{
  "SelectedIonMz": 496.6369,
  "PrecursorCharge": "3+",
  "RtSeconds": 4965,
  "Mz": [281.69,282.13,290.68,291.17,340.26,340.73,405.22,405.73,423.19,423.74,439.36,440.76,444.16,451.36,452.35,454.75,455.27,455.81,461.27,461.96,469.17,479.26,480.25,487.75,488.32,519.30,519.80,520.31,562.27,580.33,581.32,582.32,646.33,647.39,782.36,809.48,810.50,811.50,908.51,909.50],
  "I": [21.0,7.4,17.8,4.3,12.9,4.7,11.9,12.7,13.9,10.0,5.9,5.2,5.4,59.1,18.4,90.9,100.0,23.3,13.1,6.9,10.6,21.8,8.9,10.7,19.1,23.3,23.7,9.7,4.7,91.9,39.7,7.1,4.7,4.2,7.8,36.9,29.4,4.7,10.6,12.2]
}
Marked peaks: 451.36 = y1; 580.33 = y2; 290.68 = y2(2+); 340.26 = y3(2+); 479.26 = y5(2+); 646.33 = b3; 809.48 = b4; 405.73 = b4(2+); 908.51 = b5; 455.27 = b5(2+); 519.30 = b6(2+); 562.27 = y2-H2O; 452.35 = y1 13C; 581.32 = y2 13C
Proposed peptide: (tmtpro)-LLDYVEK(tmtpro) [99%]
Modifications: a TMTpro tag on the N-terminus and a TMTpro tag on K7
Chemical formula: C57[13C]14H116N10[15N]4O19
Precursor error: -0.2 ppm
Explained intensity: 55%
Backbone bonds with an ion: 5 of 6
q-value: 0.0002
Protein: Uncharacterized protein (KY5_4213, A0A291QBZ8)
Location: 340-346
Organism: Streptomyces formicae
Neutral mass: 1486.889 Da
Order not fixed by the main ion series: L1-L2

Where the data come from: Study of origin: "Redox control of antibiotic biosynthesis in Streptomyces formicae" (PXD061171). The sample under study is from Streptomyces formicae. Experimental condition: material: whole-cell biomass; medium: SFM agar; time: 5 days growth. Protease: trypsin. The spectra come from Orbitrap Eclipse, and fragmentation was by CID. MS2 resolution: low (0.5 m/z tolerance).